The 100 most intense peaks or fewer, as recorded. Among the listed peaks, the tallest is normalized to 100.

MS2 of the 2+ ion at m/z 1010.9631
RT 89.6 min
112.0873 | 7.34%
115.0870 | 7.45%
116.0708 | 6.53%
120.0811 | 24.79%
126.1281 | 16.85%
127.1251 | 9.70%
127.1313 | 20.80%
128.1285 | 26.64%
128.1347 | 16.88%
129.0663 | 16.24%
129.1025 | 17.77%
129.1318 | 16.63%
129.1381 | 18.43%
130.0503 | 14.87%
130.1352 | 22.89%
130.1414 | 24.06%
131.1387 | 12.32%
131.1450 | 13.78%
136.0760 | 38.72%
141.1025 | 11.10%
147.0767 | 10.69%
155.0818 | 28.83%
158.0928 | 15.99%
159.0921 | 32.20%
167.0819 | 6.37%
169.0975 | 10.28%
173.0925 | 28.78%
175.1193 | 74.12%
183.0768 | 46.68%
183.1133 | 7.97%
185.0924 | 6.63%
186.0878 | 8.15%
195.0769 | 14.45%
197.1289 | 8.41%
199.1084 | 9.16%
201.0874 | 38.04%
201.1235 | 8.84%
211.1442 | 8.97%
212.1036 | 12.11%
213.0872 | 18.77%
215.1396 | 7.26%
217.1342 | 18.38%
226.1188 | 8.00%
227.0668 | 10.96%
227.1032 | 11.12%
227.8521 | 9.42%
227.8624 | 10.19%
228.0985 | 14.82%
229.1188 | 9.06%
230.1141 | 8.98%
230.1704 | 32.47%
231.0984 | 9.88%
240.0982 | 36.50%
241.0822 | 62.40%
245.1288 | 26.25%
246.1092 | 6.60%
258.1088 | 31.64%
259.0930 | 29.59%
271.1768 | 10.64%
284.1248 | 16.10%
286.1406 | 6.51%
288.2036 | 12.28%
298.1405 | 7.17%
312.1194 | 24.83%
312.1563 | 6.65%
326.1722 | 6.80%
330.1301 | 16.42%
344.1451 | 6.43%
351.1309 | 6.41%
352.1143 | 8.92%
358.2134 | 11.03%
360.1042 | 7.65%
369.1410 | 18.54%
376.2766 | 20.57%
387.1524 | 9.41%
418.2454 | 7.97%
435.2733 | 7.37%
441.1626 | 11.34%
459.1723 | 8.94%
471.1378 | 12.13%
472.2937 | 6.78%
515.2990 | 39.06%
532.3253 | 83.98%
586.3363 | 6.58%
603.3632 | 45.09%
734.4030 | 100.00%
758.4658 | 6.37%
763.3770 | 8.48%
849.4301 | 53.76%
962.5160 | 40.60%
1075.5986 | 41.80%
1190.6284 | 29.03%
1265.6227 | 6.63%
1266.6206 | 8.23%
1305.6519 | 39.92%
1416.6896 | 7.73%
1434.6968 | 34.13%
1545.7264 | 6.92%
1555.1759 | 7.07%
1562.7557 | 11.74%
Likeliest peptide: EAEEQEDDLLDMAPFLR
Confidence: confident, 99%
Mods: none
Molecular formula: C86H133N21O33S
Theoretical neutral mass: 2019.9095 Da
Intensity explained: 73%
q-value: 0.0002
Precursor neutral mass: 2019.912 Da
Peak identities:
* 112.0873 = immonium R-NH3
* 120.0811 = immonium F
* 126.1281 = reporter
* 127.1251 = reporter
* 127.1313 = reporter
* 128.1285 = reporter
* 128.1347 = reporter
* 129.1318 = reporter
* 129.1381 = reporter
* 130.1352 = reporter
* 130.1414 = reporter
* 131.1387 = reporter
* 131.1450 = reporter
* 141.1025 = int AP-CO
* 158.0928 = y1-NH3
* 169.0975 = int AP
* 173.0925 = a2
* 175.1193 = y1
* 183.0768 = b2-H2O
* 201.0874 = b2
* 201.1235 = int DL-CO
* 217.1342 = int PF-CO
* 229.1188 = int DL
* 230.1141 = int EQ-CO
* 231.0984 = int EE-CO
* 240.0982 = int EQ-H2O
* 241.0822 = int EE-H2O
* 245.1288 = int PF
* 258.1088 = int EQ
* 259.0930 = int EE
* 271.1768 = y2-NH3
* 288.2036 = y2
* 312.1194 = b3-H2O
* 330.1301 = b3
* 344.1451 = int DDL
* 358.2134 = int PFL
* 360.1042 = int EDD
* 369.1410 = int EEQ-H2O
* 387.1524 = int EEQ
* 418.2454 = y3-NH3
* 435.2733 = y3
* 441.1626 = b4-H2O
* 459.1723 = b4
* 515.2990 = y4-NH3
* 532.3253 = y4
* 586.3363 = y5-NH3
* 603.3632 = y5
* 734.4030 = y6
* 849.4301 = y7
* 962.5160 = y8
* 1075.5986 = y9
* 1190.6284 = y10
* 1305.6519 = y11
* 1416.6896 = y12-H2O
* 1434.6968 = y12
* 1545.7264 = y13-NH3
* 1562.7557 = y13

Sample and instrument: Organism of origin: Drosophila melanogaster. Sample conditions: extract: iPOND streptavidin pull-down of EdU-labelled nascent chromatin; multiplexed conditions: EdU pulse and thymidine chase replicates. Proteolysis was carried out with trypsin. Peptide fragmentation: HCD.